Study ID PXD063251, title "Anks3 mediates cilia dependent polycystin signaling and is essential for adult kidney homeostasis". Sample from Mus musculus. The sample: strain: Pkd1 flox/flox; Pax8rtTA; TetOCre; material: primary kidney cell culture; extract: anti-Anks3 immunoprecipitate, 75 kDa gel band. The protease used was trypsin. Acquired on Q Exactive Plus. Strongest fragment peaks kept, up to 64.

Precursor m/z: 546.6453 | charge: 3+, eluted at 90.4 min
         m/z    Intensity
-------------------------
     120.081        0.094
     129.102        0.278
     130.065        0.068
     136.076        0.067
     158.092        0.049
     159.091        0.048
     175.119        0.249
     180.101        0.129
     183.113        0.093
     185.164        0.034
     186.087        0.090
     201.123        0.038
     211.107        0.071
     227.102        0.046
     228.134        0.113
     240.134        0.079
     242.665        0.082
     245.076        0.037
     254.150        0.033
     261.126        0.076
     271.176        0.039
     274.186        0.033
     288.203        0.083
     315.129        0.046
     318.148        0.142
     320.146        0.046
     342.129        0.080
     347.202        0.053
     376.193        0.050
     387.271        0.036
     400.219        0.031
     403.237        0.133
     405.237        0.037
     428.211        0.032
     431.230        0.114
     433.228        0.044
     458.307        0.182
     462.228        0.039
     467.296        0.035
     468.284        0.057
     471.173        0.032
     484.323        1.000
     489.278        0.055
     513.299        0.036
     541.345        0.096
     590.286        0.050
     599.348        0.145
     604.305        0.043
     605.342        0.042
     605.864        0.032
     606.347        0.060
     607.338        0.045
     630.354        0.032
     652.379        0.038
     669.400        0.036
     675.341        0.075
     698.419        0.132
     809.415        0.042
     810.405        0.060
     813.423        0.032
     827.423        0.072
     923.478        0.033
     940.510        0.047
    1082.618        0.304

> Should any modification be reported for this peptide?
No reportable modification.

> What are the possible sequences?
LNAEKPSSIVDPLVR (confidence 0.99)

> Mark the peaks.
175.119 -> y1 | 274.186 -> y2 | 387.271 -> y3 | 484.323 -> y4 | 242.665 -> y4^2 | 599.348 -> y5 | 698.419 -> y6 | 1082.618 -> y10 | 605.864 -> y11^2 | 228.134 -> b2 | 428.211 -> b4 | 827.423 -> b8 | 940.510 -> b9 | 158.092 -> y1-NH3 | 467.296 -> y4-NH3 | 211.107 -> b2-NH3 | 809.415 -> b8-H2O | 810.405 -> b8-NH3 | 923.478 -> b9-NH3 | 271.176 -> a3 | 400.219 -> a4 | 183.113 -> int SI-H2O | 186.087 -> int NA | 201.123 -> int SI | 315.129 -> int NAE
Apparently also in the isolation window: IM(+15.99)GIPEDEQM(+15.99)GLLR (3+, m/z 545.27): 261.126 -> b2 | 288.203 -> y2 | 318.148 -> b3 | 431.230 -> b4 | 458.307 -> y4 | 605.342 -> y5